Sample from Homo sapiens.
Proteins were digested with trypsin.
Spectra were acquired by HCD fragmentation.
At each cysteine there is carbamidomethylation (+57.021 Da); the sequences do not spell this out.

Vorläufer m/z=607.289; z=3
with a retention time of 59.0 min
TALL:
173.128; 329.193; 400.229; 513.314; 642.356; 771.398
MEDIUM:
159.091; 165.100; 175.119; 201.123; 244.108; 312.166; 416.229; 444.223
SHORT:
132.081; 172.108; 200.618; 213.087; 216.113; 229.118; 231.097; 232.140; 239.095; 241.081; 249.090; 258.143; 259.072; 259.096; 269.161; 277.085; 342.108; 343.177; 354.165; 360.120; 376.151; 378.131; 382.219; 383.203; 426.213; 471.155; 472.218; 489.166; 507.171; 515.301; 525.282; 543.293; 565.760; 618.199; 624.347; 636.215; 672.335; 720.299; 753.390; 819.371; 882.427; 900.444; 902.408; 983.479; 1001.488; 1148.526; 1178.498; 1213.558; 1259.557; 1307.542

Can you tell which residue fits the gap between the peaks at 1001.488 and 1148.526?
Taking the difference yields 147.038, in agreement with methionine (M) with oxidation, residue mass 147.035.

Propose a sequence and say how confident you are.
SLGWVEM[+15.9949]TEEELAPGR
Reliability: very strong

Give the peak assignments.
m/z 175.119: y1
m/z 232.140: y2
m/z 329.193: y3
m/z 165.100: y3²⁺
m/z 400.229: y4
m/z 200.618: y4²⁺
m/z 513.314: y5
m/z 642.356: y6
m/z 771.398: y7
m/z 900.444: y8
m/z 1001.488: y9
m/z 1148.526: y10
m/z 201.123: b2
m/z 258.143: b3
m/z 444.223: b4
m/z 543.293: b5
m/z 672.335: b6
m/z 819.371: b7
m/z 1178.498: b10
m/z 1307.542: b11
m/z 312.166: y3-NH3
m/z 382.219: y4-H2O
m/z 383.203: y4-NH3
m/z 624.347: y6-H2O
m/z 753.390: y7-H2O
m/z 882.427: y8-H2O
m/z 983.479: y9-H2O
m/z 565.760: y10-H2O²⁺
m/z 1259.557: y11-H2O
m/z 426.213: b4-H2O
m/z 525.282: b5-H2O
m/z 902.408: b8-H2O
m/z 173.128: a2
m/z 416.229: a4
m/z 213.087: int(TE-H2O)
m/z 216.113: int(GW-CO)
m/z 229.118: int(VE)
m/z 231.097: int(TE)
m/z 244.108: int(GW)
m/z 249.090: int(M[+15.9949]T)
m/z 259.072: int(EM[+15.9949]-H2O)
m/z 277.085: int(EM[+15.9949])
m/z 343.177: int(GWV)
m/z 360.120: int(EM[+15.9949]T-H2O)
m/z 376.151: int(VEM[+15.9949])
m/z 378.131: int(EM[+15.9949]T)
m/z 472.218: int(GWVE)
m/z 507.171: int(EM[+15.9949]TE)
m/z 159.091: imm. W

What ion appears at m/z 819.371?
The peak at m/z 819.371 is b7: the first 7 residues (SLGWVEM), charge 1+.

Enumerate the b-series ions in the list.
b2, b3, b4, b5, b6, b7, b10 and b11.

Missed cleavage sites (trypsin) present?
None were missed.

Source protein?
Amyloid beta precursor protein binding family B member 1 (APBB1, O00213), residues 374 to 389.